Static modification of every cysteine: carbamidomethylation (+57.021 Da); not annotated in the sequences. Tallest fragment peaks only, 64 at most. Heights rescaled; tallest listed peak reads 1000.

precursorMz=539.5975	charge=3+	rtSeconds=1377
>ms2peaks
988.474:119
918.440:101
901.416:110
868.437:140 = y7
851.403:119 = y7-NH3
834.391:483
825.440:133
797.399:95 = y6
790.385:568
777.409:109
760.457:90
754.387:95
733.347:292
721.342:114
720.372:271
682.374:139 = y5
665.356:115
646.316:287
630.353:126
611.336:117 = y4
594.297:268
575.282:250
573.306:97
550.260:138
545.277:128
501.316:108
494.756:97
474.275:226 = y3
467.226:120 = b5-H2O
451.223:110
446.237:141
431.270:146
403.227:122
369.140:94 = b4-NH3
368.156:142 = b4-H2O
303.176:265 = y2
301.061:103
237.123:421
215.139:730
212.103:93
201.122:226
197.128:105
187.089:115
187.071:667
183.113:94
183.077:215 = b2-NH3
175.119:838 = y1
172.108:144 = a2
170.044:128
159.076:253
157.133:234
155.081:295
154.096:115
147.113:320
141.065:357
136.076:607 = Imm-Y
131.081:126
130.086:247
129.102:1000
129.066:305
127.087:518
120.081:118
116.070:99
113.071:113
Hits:
  QAGEVTYADAHK[Carbamyl]QR	0.90
PTMs: carbamylation on K12
Elemental formula: C67H105N23O24
Theoretical neutral mass: 1615.7703 Da
Explained intensity: 22%
Bonds covered: 7 of 13
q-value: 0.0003
Measured neutral mass: 1615.771 Da
Residues whose order the peaks leave open: Q1-Y7

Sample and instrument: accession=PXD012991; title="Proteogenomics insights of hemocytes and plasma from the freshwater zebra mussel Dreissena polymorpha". In terms of species, the sample is from Dreissena polymorpha. Protein digestion was performed with trypsin. The spectra were recorded on Q Exactive.